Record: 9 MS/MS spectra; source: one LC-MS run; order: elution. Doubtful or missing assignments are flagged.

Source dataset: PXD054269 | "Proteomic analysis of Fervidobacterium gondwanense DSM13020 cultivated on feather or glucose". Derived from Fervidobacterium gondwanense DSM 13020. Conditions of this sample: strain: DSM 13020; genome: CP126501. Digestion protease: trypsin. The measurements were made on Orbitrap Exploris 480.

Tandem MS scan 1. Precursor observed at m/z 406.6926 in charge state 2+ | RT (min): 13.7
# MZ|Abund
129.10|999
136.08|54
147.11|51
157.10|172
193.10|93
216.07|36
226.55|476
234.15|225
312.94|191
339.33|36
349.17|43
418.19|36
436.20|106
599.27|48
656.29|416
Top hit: GVGYSDSK (99%)
Intensity explained: 72%; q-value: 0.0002; Order not shown by the fragments: G1-V2
Matched peaks:
129.10: a2
656.29: y6
234.15: y2
157.10: b2
436.20: y4
136.08: imm(Y)
147.11: y1
599.27: y5
349.17: y3
418.19: y4-H2O

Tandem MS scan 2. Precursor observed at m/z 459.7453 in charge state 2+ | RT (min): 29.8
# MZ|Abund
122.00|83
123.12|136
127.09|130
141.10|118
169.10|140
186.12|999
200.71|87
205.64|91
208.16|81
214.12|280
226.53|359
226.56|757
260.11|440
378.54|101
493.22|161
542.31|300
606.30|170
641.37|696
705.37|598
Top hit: NVVLM[Oxidation]NGR (90%)
Intensity explained: 56%; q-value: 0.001; Order not shown by the fragments: N1-V2, M5-R8
Matched peaks:
186.12: a2
641.37: y6-CH4SO
705.37: y6
542.31: y5-CH4SO
214.12: b2
606.30: y5
493.22: y4

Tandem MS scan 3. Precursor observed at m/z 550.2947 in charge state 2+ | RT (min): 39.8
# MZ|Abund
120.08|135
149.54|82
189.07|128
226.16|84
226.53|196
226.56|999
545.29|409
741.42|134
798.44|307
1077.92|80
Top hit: MGIGPVPATEK (90%)
Intensity explained: 38%; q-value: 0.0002; Order not shown by the fragments: M1-G2, P5-V6, P7-K11
Matched peaks:
545.29: y5
798.44: y8
741.42: y7
189.07: b2

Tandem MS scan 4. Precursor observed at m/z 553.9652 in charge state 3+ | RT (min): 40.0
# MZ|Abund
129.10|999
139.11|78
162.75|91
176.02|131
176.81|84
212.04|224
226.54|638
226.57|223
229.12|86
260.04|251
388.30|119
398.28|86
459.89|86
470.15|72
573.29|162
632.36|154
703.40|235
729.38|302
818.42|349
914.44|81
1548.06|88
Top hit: GVKLDTDLDAEDLKK (90%)
Intensity explained: 51%; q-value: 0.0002; Order not shown by the fragments: G1-L4, D5-D7, E11-D12, L13-K15
Matched peaks:
129.10: a2
818.42: y7
729.38: b7
703.40: y6
632.36: y5
388.30: y3
229.12: internal LD
398.28: b4

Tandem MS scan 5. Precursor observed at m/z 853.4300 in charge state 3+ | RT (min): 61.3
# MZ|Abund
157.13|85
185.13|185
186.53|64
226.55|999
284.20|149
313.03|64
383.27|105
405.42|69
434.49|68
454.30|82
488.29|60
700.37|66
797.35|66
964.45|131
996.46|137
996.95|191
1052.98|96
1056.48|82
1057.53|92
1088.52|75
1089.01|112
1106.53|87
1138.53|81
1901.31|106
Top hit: LAVVAIGGNAVNRPGEEATAENM[Oxidation]MK (45%); LAVVAIGGNAVNRPGEEATAENMM[Oxidation]K (40%)
These differ only in where the modification sits.
Matched peaks (first sequence):
996.95: y19++ iso1
185.13: b2
284.20: b3
996.46: y19++
964.45: y19-CH4SO++
1089.01: y21++ iso1
383.27: b4
1052.98: y20++
157.13: a2
454.30: b5
1088.52: y21++
797.35: y14++

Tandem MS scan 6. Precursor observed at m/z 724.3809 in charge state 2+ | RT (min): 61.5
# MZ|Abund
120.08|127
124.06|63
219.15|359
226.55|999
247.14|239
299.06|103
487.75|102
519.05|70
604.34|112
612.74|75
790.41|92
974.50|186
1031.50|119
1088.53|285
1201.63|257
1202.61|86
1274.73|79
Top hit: FVLGGPSADTGLTGR (90%)
Intensity explained: 56%; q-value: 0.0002; Order not shown by the fragments: F1-V2, P6-S7, A8-D9, T10-R15
Matched peaks:
219.15: a2
1088.53: y12
1201.63: y13
247.14: b2
974.50: y10
120.08: imm(F)
1031.50: y11
604.34: y6
487.75: y10++
790.41: y8

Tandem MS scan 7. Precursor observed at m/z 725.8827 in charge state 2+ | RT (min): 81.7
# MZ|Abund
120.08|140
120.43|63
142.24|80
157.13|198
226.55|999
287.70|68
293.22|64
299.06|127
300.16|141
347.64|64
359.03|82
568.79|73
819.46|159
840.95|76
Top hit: AIDAFNPYDIAIK (60%)
Matched peaks:
157.13: a2
819.46: y7
300.16: b3
120.08: imm(F)

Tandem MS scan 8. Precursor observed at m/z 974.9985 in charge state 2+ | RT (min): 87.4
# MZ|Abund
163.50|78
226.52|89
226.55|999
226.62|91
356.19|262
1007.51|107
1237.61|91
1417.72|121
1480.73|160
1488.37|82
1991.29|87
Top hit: LNQIGSVTETLDAIEM[Oxidation]AK (60%)
Matched peaks:
356.19: b3
1480.73: y14
1007.51: y9
1237.61: y11

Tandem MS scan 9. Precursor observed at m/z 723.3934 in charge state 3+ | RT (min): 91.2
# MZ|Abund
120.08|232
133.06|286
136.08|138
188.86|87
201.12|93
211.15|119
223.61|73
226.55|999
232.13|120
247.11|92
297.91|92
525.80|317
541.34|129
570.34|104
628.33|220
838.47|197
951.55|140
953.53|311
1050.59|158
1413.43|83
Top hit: APFDKIAVEFPPSIDPLSPK (60%)
Matched peaks:
525.80: y10++
953.53: y9
120.08: imm(F)
838.47: y8-H2O
1050.59: y10
541.34: y5